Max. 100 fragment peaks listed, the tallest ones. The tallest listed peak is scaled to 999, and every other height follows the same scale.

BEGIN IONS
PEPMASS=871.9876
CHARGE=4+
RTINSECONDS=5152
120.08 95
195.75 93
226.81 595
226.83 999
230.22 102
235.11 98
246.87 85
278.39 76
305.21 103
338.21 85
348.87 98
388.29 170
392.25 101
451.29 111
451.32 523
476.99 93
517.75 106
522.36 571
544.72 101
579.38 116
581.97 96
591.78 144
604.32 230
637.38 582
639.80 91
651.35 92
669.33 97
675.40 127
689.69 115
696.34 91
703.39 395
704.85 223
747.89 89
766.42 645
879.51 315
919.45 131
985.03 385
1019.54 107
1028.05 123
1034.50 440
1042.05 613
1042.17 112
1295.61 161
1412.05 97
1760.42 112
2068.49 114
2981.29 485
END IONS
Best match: [TMTpro]-SPDVSEDFNIQK[TMTpro]NPTVLLIEDAK[TMTpro]
ID confidence: 0.99
Alternatives: nothing close
Modified residues: a TMTpro tag on the N-terminus, a TMTpro tag on K12 and a TMTpro tag on K23
Chemical formula: C137[13C]21H257N31[15N]6O49
Calculated monoisotopic mass: 3483.9283 Da
Explained intensity: 50%
Backbone bonds with an ion: 12 of 22
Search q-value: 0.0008
Protein: Uncharacterized protein (Bd3472, Q6MHR8)
Species: Bdellovibrio bacteriovorus
Residues whose order the peaks leave open: P2-D3, S5-D7, F8-N9, I10-K12, P14-L18
Peak annotations:
ion	m/z
y4	766.42
b13++	1042.05
y3	637.38
y2	522.36
y1	451.32
b7	1034.50
b4	703.39
b12++	985.03
y5	879.51
b3	604.32
b9	1295.61
a4	675.40
whole tag	305.21
b1	392.25
immonium F	120.08

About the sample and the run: organism=Bdellovibrio bacteriovorus HD100. Experimental condition: strain: HD100 and K-12 MG1655; material: cell pellet; genotype: wild type; medium: Ca/HEPES buffer. Digest: trypsin. Data were collected on Orbitrap Fusion Lumos.